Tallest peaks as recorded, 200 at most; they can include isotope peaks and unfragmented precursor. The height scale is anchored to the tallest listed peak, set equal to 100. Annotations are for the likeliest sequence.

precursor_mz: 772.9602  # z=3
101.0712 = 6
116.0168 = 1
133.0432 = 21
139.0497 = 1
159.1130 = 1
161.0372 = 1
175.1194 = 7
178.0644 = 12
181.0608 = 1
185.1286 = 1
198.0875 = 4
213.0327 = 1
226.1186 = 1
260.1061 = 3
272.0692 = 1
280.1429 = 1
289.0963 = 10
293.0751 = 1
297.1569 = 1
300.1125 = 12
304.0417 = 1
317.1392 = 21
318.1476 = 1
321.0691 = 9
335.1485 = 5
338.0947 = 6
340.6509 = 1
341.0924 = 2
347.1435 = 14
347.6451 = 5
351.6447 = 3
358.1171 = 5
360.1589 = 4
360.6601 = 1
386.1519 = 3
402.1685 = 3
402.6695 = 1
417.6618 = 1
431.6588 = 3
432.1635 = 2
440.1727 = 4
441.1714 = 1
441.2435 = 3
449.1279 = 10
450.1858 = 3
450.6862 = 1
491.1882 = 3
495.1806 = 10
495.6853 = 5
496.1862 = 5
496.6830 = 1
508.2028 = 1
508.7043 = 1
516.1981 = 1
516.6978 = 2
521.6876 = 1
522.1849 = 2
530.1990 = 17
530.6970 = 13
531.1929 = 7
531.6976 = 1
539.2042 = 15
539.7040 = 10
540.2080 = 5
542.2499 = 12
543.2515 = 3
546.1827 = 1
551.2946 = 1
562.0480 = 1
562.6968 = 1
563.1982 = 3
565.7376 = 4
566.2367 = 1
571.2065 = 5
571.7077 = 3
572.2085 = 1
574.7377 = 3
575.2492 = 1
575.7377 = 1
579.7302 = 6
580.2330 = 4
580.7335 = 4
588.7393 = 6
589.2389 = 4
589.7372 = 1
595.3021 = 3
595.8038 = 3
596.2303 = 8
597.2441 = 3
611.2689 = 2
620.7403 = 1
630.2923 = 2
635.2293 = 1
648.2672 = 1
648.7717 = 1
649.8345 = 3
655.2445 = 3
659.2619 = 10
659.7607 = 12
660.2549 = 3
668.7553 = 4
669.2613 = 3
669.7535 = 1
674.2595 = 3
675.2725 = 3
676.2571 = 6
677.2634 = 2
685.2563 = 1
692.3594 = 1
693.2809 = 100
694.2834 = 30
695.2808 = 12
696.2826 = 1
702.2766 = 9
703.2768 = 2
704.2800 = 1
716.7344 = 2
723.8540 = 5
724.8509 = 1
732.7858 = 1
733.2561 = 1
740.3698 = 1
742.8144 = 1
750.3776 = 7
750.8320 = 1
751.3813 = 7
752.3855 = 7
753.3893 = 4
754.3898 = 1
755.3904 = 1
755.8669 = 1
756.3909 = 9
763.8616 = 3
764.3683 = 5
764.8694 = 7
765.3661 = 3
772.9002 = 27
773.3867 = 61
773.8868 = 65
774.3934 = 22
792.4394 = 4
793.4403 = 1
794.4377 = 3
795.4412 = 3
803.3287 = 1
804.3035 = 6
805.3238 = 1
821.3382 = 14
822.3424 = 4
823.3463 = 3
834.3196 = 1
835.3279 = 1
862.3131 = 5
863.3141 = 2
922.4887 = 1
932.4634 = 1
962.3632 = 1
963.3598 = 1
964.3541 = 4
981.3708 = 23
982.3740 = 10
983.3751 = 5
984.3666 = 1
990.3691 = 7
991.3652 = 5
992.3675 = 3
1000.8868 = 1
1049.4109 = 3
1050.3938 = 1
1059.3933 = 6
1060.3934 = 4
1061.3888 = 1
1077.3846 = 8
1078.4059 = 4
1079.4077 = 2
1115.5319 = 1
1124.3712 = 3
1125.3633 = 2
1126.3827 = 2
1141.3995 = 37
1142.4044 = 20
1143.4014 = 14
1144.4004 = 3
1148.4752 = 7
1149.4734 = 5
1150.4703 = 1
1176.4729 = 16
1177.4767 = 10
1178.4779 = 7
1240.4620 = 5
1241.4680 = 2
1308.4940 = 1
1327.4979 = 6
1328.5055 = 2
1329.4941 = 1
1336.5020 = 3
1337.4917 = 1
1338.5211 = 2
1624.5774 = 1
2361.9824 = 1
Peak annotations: 175.12 is y1, 335.15 is y2, 495.18 is y3, 596.23 is y4, 693.28 is y5, 347.14 is y5(2+), 821.34 is y6, 981.37 is y7, 491.19 is y7(2+), 1141.40 is y8, 571.21 is y8(2+), 1240.46 is y9, 620.74 is y9(2+), 1327.50 is y10, 635.23 is y14(3+), 317.14 is b2, 542.25 is b4, 702.28 is b5, 351.64 is b5(2+), 862.31 is b6, 431.66 is b6(2+), 990.37 is b7, 539.20 is b8(2+), 1176.47 is b9, 588.74 is b9(2+), 1336.50 is b10, 668.76 is b10(2+), 1624.58 is b12, 675.27 is y5-18, 676.26 is y5-17, 803.33 is y6-18, 402.17 is y6-18(2+), 963.36 is y7-18, 1124.37 is y8-17, 562.70 is y8-17(2+), 655.24 is y10-18(2+), 300.11 is b2-17, 685.26 is b5-17, 1059.39 is b8-18, 530.20 is b8-18(2+), 579.73 is b9-18(2+), 133.04 is a1, 834.32 is a6, 1148.48 is a9, 226.12 is int PQ, 260.11 is int VC(cam), 289.10 is int QC(cam), 293.08 is int C(cam)C(cam)-28, 321.07 is int C(cam)C(cam), 386.15 is int PQC(cam), 449.13 is int QC(cam)C(cam), 546.18 is int PQC(cam)C(cam), 101.07 is imm(Q), 347.65 is y5(2+) M+1, 402.67 is y6-18(2+) M+1, 432.16 is b6(2+) M+1, 496.19 is y3 M+1, 530.70 is b8-18(2+) M+1, 539.70 is b8(2+) M+1, 540.21 is b8(2+) M+2, 543.25 is b4 M+1, 571.71 is y8(2+) M+1, 572.21 is y8(2+) M+2, 580.23 is b9-18(2+) M+1, 580.73 is b9-18(2+) M+2, 589.24 is b9(2+) M+1, 589.74 is b9(2+) M+2, 669.26 is b10(2+) M+1, 677.26 is y5-17 M+1, 694.28 is y5 M+1, 695.28 is y5 M+2, 696.28 is y5 M+3, 703.28 is b5 M+1, 704.28 is b5 M+2, 822.34 is y6 M+1, 823.35 is y6 M+2, 835.33 is a6 M+1, 863.31 is b6 M+1, 982.37 is y7 M+1, 983.38 is y7 M+2, 991.37 is b7 M+1, 992.37 is b7 M+2, 1060.39 is b8-18 M+1, 1061.39 is b8-18 M+2, 1142.40 is y8 M+1, 1143.40 is y8 M+2, 1144.40 is y8 M+3, 1149.47 is a9 M+1, 1150.47 is a9 M+2, 1177.48 is b9 M+1, 1178.48 is b9 M+2, 1241.47 is y9 M+1, 1328.51 is y10 M+1
Likeliest peptide: C(cam)RPQC(cam)C(cam)QSVC(cam)C(cam)QPTC(cam)C(cam)R, probability 0.99
Modifications: carbamidomethylation on C1, carbamidomethylation on C5, carbamidomethylation on C6, carbamidomethylation on C10, carbamidomethylation on C11, carbamidomethylation on C15 and carbamidomethylation on C16
Calculated mass: 2315.8567 Da
Mass error: +0.9 ppm

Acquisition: Species sampled: Homo sapiens. Dissociation method: HCD.